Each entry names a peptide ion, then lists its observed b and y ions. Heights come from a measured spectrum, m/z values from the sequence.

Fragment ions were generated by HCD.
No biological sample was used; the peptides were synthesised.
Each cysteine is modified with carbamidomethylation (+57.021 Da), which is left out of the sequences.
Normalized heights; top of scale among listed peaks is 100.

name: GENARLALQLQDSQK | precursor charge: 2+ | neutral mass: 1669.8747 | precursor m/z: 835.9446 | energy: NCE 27
No. & mass & intensity & Ion \\
1 & 362.203 & 100 & y3 \\
2 & 1309.686 & 88 & b12 \\
3 & 953.516 & 62 & b9 \\
4 & 742.913 & 56 & y13^2 \\
5 & 825.458 & 56 & b8 \\
6 & 1066.600 & 50 & b10 \\
7 & 1194.659 & 44 & b11 \\
8 & 718.373 & 38 & y6 \\
9 & 846.432 & 38 & y7 \\
10 & 477.230 & 31 & y4 \\
11 & 605.289 & 31 & y5 \\
12 & 712.374 & 31 & b7 \\
13 & 147.113 & 25 & y1 \\
14 & 1524.776 & 25 & b14 \\
15 & 275.171 & 19 & y2 \\
16 & 959.516 & 19 & y8 \\
17 & 1396.718 & 19 & b13 \\
18 & 528.253 & 12 & b5 \\
19 & 762.892 & 12 & b14^2 \\
20 & 1030.553 & 12 & y9 \\
21 & 641.337 & 6 & b6 \\

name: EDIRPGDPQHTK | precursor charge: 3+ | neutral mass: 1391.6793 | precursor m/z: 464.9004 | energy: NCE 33
No. & mass & intensity & Ion \\
1 & 305.669 & 100 & y5^2 \\
2 & 610.331 & 49 & y5 \\
3 & 385.219 & 29 & y3 \\
4 & 248.160 & 21 & y2 \\
5 & 518.270 & 15 & y9^2 \\
6 & 574.812 & 14 & y10^2 \\
7 & 363.182 & 13 & y6^2 \\
8 & 513.278 & 13 & y4 \\
9 & 783.363 & 12 & b7 \\
10 & 147.113 & 11 & y1 \\
11 & 632.326 & 9 & y11^2 \\
12 & 879.432 & 8 & y8 \\
13 & 440.220 & 7 & y8^2 \\
14 & 245.077 & 4 & b2 \\
15 & 193.113 & 3 & y3^2 \\
16 & 782.379 & 3 & y7 \\
17 & 880.416 & 3 & b8 \\
18 & 725.358 & 2 & y6 \\
19 & 1008.474 & 1 & b9 \\

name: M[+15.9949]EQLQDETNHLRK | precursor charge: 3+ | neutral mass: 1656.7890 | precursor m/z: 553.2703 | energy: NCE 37
No. & mass & intensity & Ion \\
1 & 1012.517 & 100 & y8 \\
2 & 416.298 & 74 & y3 \\
3 & 553.357 & 74 & y4 \\
4 & 768.448 & 73 & y6 \\
5 & 277.085 & 72 & b2 \\
6 & 667.400 & 71 & y5 \\
7 & 627.333 & 60 & y10^2 \\
8 & 897.490 & 55 & y7 \\
9 & 405.144 & 52 & b3 \\
10 & 303.214 & 47 & y2 \\
11 & 506.762 & 45 & y8^2 \\
12 & 1140.576 & 45 & y9 \\
13 & 570.791 & 38 & y9^2 \\
14 & 449.249 & 36 & y7^2 \\
15 & 277.182 & 27 & y4^2 \\
16 & 384.727 & 27 & y6^2 \\
17 & 147.113 & 22 & y1 \\
18 & 334.204 & 13 & y5^2 \\
19 & 1253.660 & 12 & y10 \\
20 & 691.363 & 11 & y11^2 \\
21 & 518.228 & 6 & b4 \\
22 & 755.884 & 5 & y12^2 \\

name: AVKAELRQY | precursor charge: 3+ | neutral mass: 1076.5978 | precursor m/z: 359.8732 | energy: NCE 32
No. & mass & intensity & Ion \\
1 & 779.405 & 100 & y6 \\
2 & 454.253 & 47 & y7^2 \\
3 & 579.325 & 41 & y4 \\
4 & 466.241 & 40 & y3 \\
5 & 182.081 & 29 & y1 \\
6 & 708.367 & 27 & y5 \\
7 & 171.113 & 19 & b2 \\
8 & 370.245 & 15 & b4 \\
9 & 384.740 & 13 & b7^2 \\
10 & 499.287 & 12 & b5 \\
11 & 299.208 & 11 & b3 \\
12 & 310.140 & 6 & y2 \\
13 & 907.500 & 6 & y7 \\
14 & 503.788 & 4 & y8^2 \\
15 & 448.769 & 2 & b8^2 \\
16 & 768.473 & 1 & b7 \\

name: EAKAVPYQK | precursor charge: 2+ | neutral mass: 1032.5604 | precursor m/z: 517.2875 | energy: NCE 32
No. & mass & intensity & Ion \\
1 & 535.287 & 100 & y4 \\
2 & 705.393 & 40 & y6 \\
3 & 634.356 & 27 & y5 \\
4 & 147.113 & 24 & y1 \\
5 & 499.287 & 18 & b5 \\
6 & 275.171 & 16 & y2 \\
7 & 400.219 & 16 & b4 \\
8 & 438.235 & 13 & y3 \\
9 & 417.248 & 12 & y7^2 \\
10 & 759.404 & 12 & b7 \\

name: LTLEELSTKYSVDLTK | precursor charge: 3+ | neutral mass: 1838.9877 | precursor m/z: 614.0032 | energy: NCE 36
No. & mass & intensity & Ion \\
1 & 215.139 & 100 & b2 \\
2 & 825.435 & 56 & y7 \\
3 & 248.160 & 50 & y2 \\
4 & 1141.610 & 49 & y10 \\
5 & 147.113 & 45 & y1 \\
6 & 662.372 & 42 & y6 \\
7 & 1054.578 & 33 & y9 \\
8 & 361.245 & 32 & y3 \\
9 & 756.893 & 30 & y13^2 \\
10 & 813.435 & 30 & y14^2 \\
11 & 953.530 & 24 & y8 \\
12 & 476.271 & 23 & y4 \\
13 & 692.372 & 19 & y12^2 \\
14 & 627.851 & 18 & y11^2 \\
15 & 571.309 & 16 & y10^2 \\
16 & 863.959 & 16 & y15^2 \\
17 & 1254.694 & 7 & y11 \\
18 & 477.269 & 6 & y8^2 \\
19 & 575.340 & 6 & y5 \\
20 & 586.308 & 5 & b5 \\

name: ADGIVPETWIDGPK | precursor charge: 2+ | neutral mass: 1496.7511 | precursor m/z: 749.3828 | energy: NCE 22
No. & mass & intensity & Ion \\
1 & 1042.520 & 100 & y9 \\
2 & 456.245 & 52 & b5 \\
3 & 357.177 & 38 & b4 \\
4 & 1141.589 & 19 & y10 \\
5 & 521.764 & 12 & y9^2 \\
6 & 571.298 & 12 & y10^2 \\
7 & 244.093 & 6 & b3 \\
8 & 301.187 & 2 & y3 \\
9 & 715.377 & 1 & y6 \\
10 & 816.425 & 1 & y7 \\
11 & 945.468 & 1 & y8 \\

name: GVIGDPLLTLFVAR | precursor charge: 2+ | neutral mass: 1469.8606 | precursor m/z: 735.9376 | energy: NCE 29
No. & mass & intensity & Ion \\
1 & 1029.646 & 100 & y9 \\
2 & 1201.694 & 44 & y11 \\
3 & 706.425 & 34 & y6 \\
4 & 492.293 & 26 & y4 \\
5 & 515.326 & 24 & y9^2 \\
6 & 605.377 & 21 & y5 \\
7 & 819.509 & 17 & y7 \\
8 & 1144.672 & 14 & y10 \\
9 & 270.181 & 11 & b3 \\
10 & 442.230 & 10 & b5 \\
11 & 157.097 & 8 & b2 \\
12 & 175.119 & 7 & y1 \\
13 & 657.893 & 7 & y12^2 \\
14 & 1314.778 & 7 & y12 \\
15 & 345.224 & 6 & y3 \\
16 & 765.451 & 6 & b8 \\
17 & 932.593 & 6 & y8 \\
18 & 327.203 & 5 & b4 \\
19 & 652.366 & 5 & b7 \\
20 & 707.427 & 5 & y13^2 \\
21 & 246.156 & 4 & y2 \\
22 & 866.498 & 4 & b9 \\
23 & 979.582 & 2 & b10 \\

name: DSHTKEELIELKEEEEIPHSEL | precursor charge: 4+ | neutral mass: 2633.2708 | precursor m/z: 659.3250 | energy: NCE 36
No. & mass & intensity & Ion \\
1 & 582.288 & 100 & y5 \\
2 & 470.722 & 36 & b8^2 \\
3 & 340.125 & 24 & b3 \\
4 & 485.235 & 22 & y4 \\
5 & 414.180 & 21 & b7^2 \\
6 & 441.173 & 20 & b4 \\
7 & 132.102 & 17 & y1 \\
8 & 827.353 & 17 & b7 \\
9 & 940.437 & 16 & b8 \\
10 & 695.372 & 11 & y6 \\
11 & 970.460 & 11 & b16^2 \\
12 & 591.786 & 10 & b10^2 \\
13 & 569.268 & 9 & b5 \\
14 & 349.659 & 8 & b6^2 \\
15 & 527.264 & 8 & b9^2 \\
16 & 670.322 & 8 & y11^2 \\
17 & 203.066 & 6 & b2 \\
18 & 647.309 & 6 & b16^3 \\
19 & 726.864 & 6 & y12^2 \\
20 & 791.386 & 6 & y13^2 \\
21 & 847.928 & 6 & y14^2 \\
22 & 348.177 & 5 & y3 \\
23 & 518.267 & 5 & b13^3 \\
24 & 561.281 & 5 & b14^3 \\
25 & 648.328 & 5 & b11^2 \\
26 & 698.310 & 5 & b6 \\
27 & 824.415 & 5 & y7 \\
28 & 1053.521 & 5 & b9 \\
29 & 776.896 & 4 & b13^2 \\
30 & 905.939 & 4 & b15^2 \\
31 & 953.457 & 4 & y8 \\
32 & 1211.543 & 4 & y10 \\
33 & 604.295 & 3 & b15^3 \\
34 & 717.355 & 3 & b18^3 \\
35 & 841.418 & 3 & b14^2 \\
36 & 1027.002 & 3 & b17^2 \\
37 & 1082.500 & 3 & y9 \\
38 & 1182.564 & 3 & b10 \\
39 & 904.470 & 2 & y15^2 \\
40 & 811.411 & 1 & y20^3 \\
41 & 1295.648 & 1 & b11 \\

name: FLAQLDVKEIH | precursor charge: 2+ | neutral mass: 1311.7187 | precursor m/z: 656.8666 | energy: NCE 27
No. & mass & intensity & Ion \\
1 & 526.790 & 100 & y9^2 \\
2 & 156.077 & 78 & y1 \\
3 & 261.160 & 76 & b2 \\
4 & 1052.573 & 51 & y9 \\
5 & 853.478 & 43 & y7 \\
6 & 740.394 & 42 & y6 \\
7 & 583.332 & 27 & y10^2 \\
8 & 269.161 & 24 & y2 \\
9 & 332.197 & 22 & b3 \\
10 & 1157.656 & 21 & b10 \\
11 & 625.367 & 20 & y5 \\
12 & 491.272 & 18 & y8^2 \\
13 & 526.298 & 18 & y4 \\
14 & 460.255 & 17 & b4 \\
15 & 981.536 & 17 & y8 \\
16 & 1044.572 & 17 & b9 \\
17 & 398.203 & 11 & y3 \\
18 & 313.187 & 9 & y5^2 \\
19 & 573.340 & 8 & b5 \\
20 & 688.366 & 6 & b6 \\
21 & 427.243 & 5 & y7^2 \\
22 & 787.435 & 5 & b7 \\
23 & 522.790 & 2 & b9^2 \\
24 & 915.530 & 2 & b8 \\
25 & 1165.658 & 2 & y10 \\

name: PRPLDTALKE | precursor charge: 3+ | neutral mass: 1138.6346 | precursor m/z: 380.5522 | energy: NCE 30
No. & mass & intensity & Ion \\
1 & 254.161 & 100 & b2 \\
2 & 276.155 & 90 & y2 \\
3 & 579.325 & 87 & b5 \\
4 & 290.166 & 67 & b5^2 \\
5 & 389.239 & 49 & y3 \\
6 & 148.060 & 41 & y1 \\
7 & 460.277 & 35 & y4 \\
8 & 464.298 & 28 & b4 \\
9 & 751.410 & 24 & b7 \\
10 & 561.324 & 23 & y5 \\
11 & 680.373 & 21 & b6 \\
12 & 340.690 & 13 & b6^2 \\
13 & 676.351 & 11 & y6 \\
14 & 351.214 & 10 & b3 \\
15 & 232.653 & 9 & b4^2 \\
16 & 864.494 & 6 & b8 \\
17 & 230.642 & 4 & y4^2 \\
18 & 281.166 & 4 & y5^2 \\
19 & 376.208 & 4 & b7^2 \\
20 & 443.748 & 4 & y8^2 \\
21 & 496.798 & 4 & b9^2 \\
22 & 176.111 & 3 & b3^2 \\
23 & 521.798 & 3 & y9^2 \\

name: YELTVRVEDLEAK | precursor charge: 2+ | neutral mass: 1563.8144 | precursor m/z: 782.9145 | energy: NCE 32
No. & mass & intensity & Ion \\
1 & 218.150 & 100 & y2 \\
2 & 1105.552 & 75 & b9 \\
3 & 1347.679 & 63 & b11 \\
4 & 147.113 & 49 & y1 \\
5 & 293.113 & 41 & b2 \\
6 & 460.277 & 36 & y4 \\
7 & 1418.716 & 23 & b12 \\
8 & 636.862 & 22 & y11^2 \\
9 & 1218.636 & 19 & b10 \\
10 & 347.193 & 12 & y3 \\
11 & 990.525 & 10 & b8 \\
12 & 553.280 & 9 & b9^2 \\
13 & 1159.632 & 9 & y10 \\
14 & 1272.716 & 9 & y11 \\
15 & 406.197 & 6 & b3 \\
16 & 575.304 & 6 & y5 \\
17 & 701.383 & 6 & y12^2 \\
18 & 762.414 & 6 & b6 \\
19 & 704.346 & 4 & y6 \\
20 & 803.415 & 4 & y7 \\
21 & 959.516 & 4 & y8 \\
22 & 507.245 & 3 & b4 \\
23 & 580.320 & 3 & y10^2 \\
24 & 861.483 & 3 & b7 \\
25 & 1058.584 & 3 & y9 \\
26 & 609.822 & 2 & b10^2 \\
27 & 674.343 & 2 & b11^2 \\
28 & 1401.758 & 2 & y12 \\
29 & 480.261 & 1 & y8^2 \\

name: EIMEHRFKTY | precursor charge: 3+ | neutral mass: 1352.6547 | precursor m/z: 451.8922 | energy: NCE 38
No. & mass & intensity & Ion \\
1 & 182.081 & 100 & y1 \\
2 & 283.129 & 58 & y2 \\
3 & 426.230 & 49 & y6^2 \\
4 & 851.452 & 27 & y6 \\
5 & 714.393 & 18 & y5 \\
6 & 556.271 & 17 & y8^2 \\
7 & 490.751 & 14 & y7^2 \\
8 & 980.495 & 14 & y7 \\
9 & 243.134 & 7 & b2 \\
10 & 411.224 & 6 & y3 \\
11 & 586.798 & 4 & b9^2 \\
12 & 357.700 & 3 & y5^2 \\
13 & 536.274 & 3 & b8^2 \\
14 & 558.292 & 3 & y4 \\
15 & 1111.535 & 2 & y8 \\

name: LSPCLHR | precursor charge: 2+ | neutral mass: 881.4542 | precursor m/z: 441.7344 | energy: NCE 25
No. & mass & intensity & Ion \\
1 & 341.676 & 100 & y5^2 \\
2 & 682.345 & 30 & y5 \\
3 & 385.192 & 14 & y6^2 \\
4 & 201.123 & 9 & b2 \\
5 & 585.293 & 5 & y4 \\
6 & 425.262 & 3 & y3 \\
7 & 175.119 & 2 & y1 \\
8 & 312.178 & 2 & y2 \\
9 & 769.377 & 2 & y6 \\